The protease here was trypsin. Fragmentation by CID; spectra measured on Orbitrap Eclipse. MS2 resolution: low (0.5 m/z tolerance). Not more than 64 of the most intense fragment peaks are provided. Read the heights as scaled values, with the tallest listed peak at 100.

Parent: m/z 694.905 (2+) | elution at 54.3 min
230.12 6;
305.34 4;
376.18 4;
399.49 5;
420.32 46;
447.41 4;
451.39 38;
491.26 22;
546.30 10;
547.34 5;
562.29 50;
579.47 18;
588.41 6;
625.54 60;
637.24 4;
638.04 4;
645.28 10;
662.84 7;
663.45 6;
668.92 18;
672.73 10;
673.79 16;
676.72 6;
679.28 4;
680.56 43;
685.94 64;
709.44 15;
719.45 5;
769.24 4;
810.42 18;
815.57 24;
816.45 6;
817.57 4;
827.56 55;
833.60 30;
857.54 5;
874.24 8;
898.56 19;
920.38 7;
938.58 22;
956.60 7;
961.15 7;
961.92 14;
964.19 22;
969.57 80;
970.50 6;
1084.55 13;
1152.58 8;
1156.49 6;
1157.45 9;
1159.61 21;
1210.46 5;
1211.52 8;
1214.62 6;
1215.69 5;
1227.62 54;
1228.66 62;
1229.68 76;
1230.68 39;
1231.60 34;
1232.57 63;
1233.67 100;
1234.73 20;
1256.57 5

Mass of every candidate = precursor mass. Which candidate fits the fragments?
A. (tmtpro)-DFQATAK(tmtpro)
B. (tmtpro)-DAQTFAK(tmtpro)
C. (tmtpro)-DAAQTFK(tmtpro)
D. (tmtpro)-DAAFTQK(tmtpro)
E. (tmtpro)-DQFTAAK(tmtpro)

Answer: D
b and y ion matches: 4 for A, 6 for B, 8 for C, 12 for D and 4 for E.

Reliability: 99%
Peaks accounted for: 420.32 (b1+); 451.39 (y1+); 491.26 (b2+); 562.29 (b3+); 579.47 (y2+); 663.45 (y3-NH3+); 680.56 (y3+); 685.94 (p-H2O++); 709.44 (b4+); 810.42 (b5+); 827.56 (y4+); 898.56 (y5+); 938.58 (b6+); 969.57 (y6+); 970.50 (y6+ isotope)